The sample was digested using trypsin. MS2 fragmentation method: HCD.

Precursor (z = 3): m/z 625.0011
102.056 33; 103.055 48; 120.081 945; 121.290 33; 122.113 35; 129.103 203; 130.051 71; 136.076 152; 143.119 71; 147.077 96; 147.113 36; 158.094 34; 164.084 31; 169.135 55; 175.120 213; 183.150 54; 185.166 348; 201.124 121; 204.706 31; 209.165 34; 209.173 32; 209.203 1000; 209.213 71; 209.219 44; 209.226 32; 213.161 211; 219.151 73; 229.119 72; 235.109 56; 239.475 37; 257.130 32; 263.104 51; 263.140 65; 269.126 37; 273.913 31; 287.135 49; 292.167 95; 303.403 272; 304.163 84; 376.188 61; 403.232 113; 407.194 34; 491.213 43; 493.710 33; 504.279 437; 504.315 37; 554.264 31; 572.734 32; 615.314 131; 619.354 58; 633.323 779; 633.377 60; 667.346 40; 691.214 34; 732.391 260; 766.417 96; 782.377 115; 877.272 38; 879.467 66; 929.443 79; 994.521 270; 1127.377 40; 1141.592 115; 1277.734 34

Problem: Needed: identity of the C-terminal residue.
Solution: R = arginine.

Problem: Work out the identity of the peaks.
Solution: 175.120 [y1+], 304.163 [y2+], 403.232 [y3+], 504.279 [y4+], 633.323 [y5+], 732.391 [y6+], 879.467 [y7+], 213.161 [b2+], 504.315 [b4+], 766.417 [b6+], 994.521 [b8+], 1141.592 [b9+], 158.094 [y1-NH3+], 287.135 [y2-NH3+], 615.314 [y5-H2O+], 185.166 [a2+], 201.124 [int. TV], 229.119 [int. ID], 235.109 [int. DF-CO], 263.104 [int. DF], 292.167 [int. YK], 376.188 [int. DFI], 407.194 [int. YKD], 491.213 [int. DFID], 554.264 [int. YKDF], 102.056 [imm. E], 120.081 [imm. F], 136.076 [imm. Y]

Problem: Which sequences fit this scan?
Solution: VLYKDFIDFVETVER
Confidence in the match: 99%

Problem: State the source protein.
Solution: Epoxide hydrolase (Jheh1, C8AXY5), residues 453 to 467.